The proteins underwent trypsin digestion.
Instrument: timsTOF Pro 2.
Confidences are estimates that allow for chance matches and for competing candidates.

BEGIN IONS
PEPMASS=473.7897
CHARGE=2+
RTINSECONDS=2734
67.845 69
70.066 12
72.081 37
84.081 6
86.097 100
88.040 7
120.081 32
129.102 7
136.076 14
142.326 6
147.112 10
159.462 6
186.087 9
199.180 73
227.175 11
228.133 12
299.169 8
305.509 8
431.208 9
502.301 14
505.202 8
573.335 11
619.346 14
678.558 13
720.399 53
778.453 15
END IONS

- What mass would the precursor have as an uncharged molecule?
  Using (m/z − 1.00728) × 2, the mass is 945.565 Da.

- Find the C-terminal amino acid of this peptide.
  Lysine, symbol K.

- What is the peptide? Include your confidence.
  IIFAGQIGK
Probability: 95%
Alternative assignments: -

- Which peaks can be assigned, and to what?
  147.11 [y1], 573.34 [y6], 720.40 [y7], 227.18 [b2], 502.30 [b5], 129.10 [y1-H2O], 199.18 [a2], 186.09 [int GQ], 299.17 [int GQI], 84.08 [imm(K-NH3)], 86.10 [imm(L/I)], 120.08 [imm(F)]

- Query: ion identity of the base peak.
  Peak m/z 86.097 -> imm(L/I): the immonium ion of leucine or isoleucine.

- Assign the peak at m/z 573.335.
  m/z 573.335 represents y6, namely the last 6 residues (AGQIGK), charge 1+.

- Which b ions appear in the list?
  b2 and b5.

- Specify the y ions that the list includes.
  y1, y6 and y7.